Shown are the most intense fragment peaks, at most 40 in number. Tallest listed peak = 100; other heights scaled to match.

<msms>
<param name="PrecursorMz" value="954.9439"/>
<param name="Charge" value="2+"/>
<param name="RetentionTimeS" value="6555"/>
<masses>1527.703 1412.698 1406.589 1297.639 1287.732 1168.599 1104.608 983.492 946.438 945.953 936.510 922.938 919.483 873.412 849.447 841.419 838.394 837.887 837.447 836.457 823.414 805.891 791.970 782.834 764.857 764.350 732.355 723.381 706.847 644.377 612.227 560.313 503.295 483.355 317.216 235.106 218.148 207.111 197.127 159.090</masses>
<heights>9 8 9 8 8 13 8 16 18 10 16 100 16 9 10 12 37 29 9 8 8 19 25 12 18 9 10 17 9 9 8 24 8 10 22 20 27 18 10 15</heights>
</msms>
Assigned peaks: 218.15 -> y2+ +AK, 317.22 -> y3+ +V, 503.30 -> y4+ +W, 560.31 -> y5+ +G, 723.38 -> y6+ +Y, 836.46 -> y7+ +L, 983.49 -> y8+ +M[Oxidation], 1168.60 -> y10+ +GK, 1297.64 -> y11+ +E, 1412.70 -> y12+ +D, 706.85 -> y12++, 1527.70 -> y13+ +D, 764.35 -> y13++, 837.89 -> y14++ +F, 873.41 -> y15++ +A, 235.11 -> b2+ +YA, 612.23 -> b5+ +FDD, 1406.59 -> b12+, 1104.61 -> y10-CH4SO+, 732.36 -> y13-CH4SO++, 805.89 -> y14-CH4SO++, 207.11 -> a2+, 922.94 -> prec-CH4SO++, 945.95 -> prec-H2O++, 946.44 -> prec-NH3++, 159.09 -> imm(W), 838.39 -> y14++ isotope
Ranking: {"YAFDDEGKM[Oxidation]LYGWVAK": "99%"}
Modifications: oxidation on M9; Formula: C89H125N19O26S; Theoretical neutral mass: 1907.8764 Da; Bond coverage: 13 of 15; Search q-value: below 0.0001; From protein: Glucan-binding YG repeat protein (ABID13_002364, A0ABV2FXG7); Neutral mass: 1907.873 Da

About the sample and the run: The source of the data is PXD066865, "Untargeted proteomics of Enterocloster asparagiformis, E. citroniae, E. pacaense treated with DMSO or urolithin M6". Recorded for this sample: material: cell lysate; treatment: vehicle (DMSO); time: 4 h. The sample was digested using trypsin. The spectra were recorded on Orbitrap Fusion.